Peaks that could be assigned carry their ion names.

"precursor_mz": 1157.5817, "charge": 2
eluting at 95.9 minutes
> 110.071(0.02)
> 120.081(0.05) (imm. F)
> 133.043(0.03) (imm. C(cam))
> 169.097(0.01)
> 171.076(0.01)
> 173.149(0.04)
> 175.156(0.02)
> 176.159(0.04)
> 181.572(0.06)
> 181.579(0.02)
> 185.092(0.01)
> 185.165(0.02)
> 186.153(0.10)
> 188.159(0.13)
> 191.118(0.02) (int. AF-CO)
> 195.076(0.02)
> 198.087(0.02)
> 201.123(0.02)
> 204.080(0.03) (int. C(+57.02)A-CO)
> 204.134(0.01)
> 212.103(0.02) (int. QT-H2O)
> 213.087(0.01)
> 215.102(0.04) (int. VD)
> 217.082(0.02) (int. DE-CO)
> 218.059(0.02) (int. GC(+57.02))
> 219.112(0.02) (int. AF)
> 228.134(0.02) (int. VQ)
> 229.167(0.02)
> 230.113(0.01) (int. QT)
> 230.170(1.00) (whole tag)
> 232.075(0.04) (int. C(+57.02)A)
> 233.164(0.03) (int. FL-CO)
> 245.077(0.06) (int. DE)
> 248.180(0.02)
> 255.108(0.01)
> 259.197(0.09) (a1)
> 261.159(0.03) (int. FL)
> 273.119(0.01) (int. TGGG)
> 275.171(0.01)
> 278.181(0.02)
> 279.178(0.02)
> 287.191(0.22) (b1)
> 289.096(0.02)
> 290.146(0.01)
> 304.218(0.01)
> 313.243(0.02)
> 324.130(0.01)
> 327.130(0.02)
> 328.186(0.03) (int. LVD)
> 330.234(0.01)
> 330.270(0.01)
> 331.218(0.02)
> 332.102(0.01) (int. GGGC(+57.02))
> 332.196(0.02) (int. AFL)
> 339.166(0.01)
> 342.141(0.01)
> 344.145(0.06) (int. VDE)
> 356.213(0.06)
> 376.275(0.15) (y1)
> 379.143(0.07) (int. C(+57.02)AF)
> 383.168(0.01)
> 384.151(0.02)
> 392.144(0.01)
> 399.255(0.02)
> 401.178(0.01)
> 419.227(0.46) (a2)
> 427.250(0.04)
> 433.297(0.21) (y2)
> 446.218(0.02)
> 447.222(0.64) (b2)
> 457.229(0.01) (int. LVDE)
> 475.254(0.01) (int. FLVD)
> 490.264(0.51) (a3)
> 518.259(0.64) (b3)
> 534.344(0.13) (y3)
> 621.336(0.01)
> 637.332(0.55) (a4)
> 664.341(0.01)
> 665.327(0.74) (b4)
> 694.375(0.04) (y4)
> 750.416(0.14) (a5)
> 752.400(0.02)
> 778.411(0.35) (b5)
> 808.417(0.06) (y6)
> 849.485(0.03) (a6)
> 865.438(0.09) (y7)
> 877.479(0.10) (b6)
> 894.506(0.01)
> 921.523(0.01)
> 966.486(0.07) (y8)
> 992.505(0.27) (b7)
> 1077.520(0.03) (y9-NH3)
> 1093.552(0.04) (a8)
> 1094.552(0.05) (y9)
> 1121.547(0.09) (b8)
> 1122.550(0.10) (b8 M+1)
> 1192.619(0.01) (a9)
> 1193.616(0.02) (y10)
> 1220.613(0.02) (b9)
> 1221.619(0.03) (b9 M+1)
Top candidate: (+229.16)-GC(+57.02)AFLVDEVQTGGGC(+57.02)TGK(+229.16) (confidence 0.99)
Molecular formula: C92[13C]8H162N24[15N]2O32S2 | Calculated mass: 2313.1499 Da | Precursor mass error: -0.5 ppm | Protein: 4-aminobutyrate aminotransferase, mitochondrial (Abat, P61922) | Protein's organism: Mus musculus | Measured neutral mass: 2313.149 Da | Specificity: one end was not made by the enzyme

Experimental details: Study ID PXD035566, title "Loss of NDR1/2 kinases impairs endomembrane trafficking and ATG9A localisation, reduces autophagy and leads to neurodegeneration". The specimen is from Mus musculus. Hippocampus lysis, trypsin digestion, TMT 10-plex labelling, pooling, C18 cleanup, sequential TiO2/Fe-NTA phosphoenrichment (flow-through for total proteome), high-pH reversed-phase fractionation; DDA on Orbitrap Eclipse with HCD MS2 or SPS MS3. Recorded for this sample: strain: C57BL/6J background; material: hippocampus; time: postnatal day 20; extract: total proteome (phospho-enrichment flow-through), high-pH reversed-phase fraction; tmt mix: 5 control and 5 Ndr1/2 double knockout hippocampi; fraction: high-pH fraction 4. Digestion protease: trypsin. Data were collected with HCD fragmentation on Orbitrap Eclipse.